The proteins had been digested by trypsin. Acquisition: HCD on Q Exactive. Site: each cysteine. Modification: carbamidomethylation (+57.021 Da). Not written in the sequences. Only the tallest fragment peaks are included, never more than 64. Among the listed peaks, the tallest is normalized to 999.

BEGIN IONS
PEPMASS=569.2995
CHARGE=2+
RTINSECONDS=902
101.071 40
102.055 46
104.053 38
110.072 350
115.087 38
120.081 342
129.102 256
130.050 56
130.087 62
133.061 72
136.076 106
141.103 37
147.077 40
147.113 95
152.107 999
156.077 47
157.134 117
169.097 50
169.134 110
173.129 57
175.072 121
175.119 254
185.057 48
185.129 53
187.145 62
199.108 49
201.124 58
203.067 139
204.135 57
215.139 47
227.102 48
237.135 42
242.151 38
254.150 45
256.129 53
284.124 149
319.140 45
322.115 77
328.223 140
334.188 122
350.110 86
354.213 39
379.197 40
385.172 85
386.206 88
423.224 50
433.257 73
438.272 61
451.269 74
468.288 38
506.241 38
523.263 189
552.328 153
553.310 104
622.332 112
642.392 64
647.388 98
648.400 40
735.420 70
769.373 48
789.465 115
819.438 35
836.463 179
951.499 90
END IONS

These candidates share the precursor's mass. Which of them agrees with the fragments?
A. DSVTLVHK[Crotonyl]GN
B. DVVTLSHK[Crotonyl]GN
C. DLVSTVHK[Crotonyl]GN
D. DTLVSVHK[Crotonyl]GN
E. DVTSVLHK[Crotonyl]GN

DSVTLVHK[Crotonyl]GN, labeled A. Compare the matched b and y ions: 7 for A, 3 for B, 4 for C, 4 for D and 4 for E.

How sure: 90%
Peaks accounted for:
ion	m/z
Imm-H	110.072
y1	133.061
a2	175.072
b2-18	185.057
b2	203.067
b3-18	284.124
b4-18	385.172
y3	386.206
VHK[Crotonyl] internal	433.257
TLVH internal	451.269
y4-17	506.241
y4	523.263
y5	622.332
y6	735.420
y7-17	819.438
y7	836.463